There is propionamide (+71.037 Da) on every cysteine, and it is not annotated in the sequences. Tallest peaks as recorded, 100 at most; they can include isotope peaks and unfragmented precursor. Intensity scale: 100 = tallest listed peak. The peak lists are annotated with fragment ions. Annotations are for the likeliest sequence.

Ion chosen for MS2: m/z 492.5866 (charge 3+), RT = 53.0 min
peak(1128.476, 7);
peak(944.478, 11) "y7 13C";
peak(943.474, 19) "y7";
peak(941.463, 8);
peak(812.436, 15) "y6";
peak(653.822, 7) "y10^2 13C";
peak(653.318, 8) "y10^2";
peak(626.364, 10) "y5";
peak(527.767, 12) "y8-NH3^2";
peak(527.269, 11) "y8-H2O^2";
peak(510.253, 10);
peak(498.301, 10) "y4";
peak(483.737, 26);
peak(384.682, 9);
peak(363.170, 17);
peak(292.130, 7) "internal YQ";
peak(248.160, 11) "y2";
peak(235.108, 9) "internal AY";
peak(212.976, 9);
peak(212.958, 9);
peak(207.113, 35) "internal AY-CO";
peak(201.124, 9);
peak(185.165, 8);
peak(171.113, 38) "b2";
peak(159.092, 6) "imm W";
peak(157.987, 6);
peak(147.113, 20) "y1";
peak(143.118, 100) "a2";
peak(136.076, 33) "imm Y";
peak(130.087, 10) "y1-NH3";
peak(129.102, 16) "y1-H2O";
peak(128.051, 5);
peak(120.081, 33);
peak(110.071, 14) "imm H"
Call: AVAYQMWQHLTK (prob. 0.99)
Modifications: none
Chemical formula: C68H102N18O17S
Error: -0.8 ppm
Share of listed intensity explained: 72%
Bond coverage: 7 of 11
Source protein: Marginal zone B- and B1-cell-specific protein (MZB1, A5PJ93)
Residues: 55-66
Species: Bos taurus

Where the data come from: Sample organism: Bos taurus. Cleaved with trypsin. Source instrument: Q Exactive HF.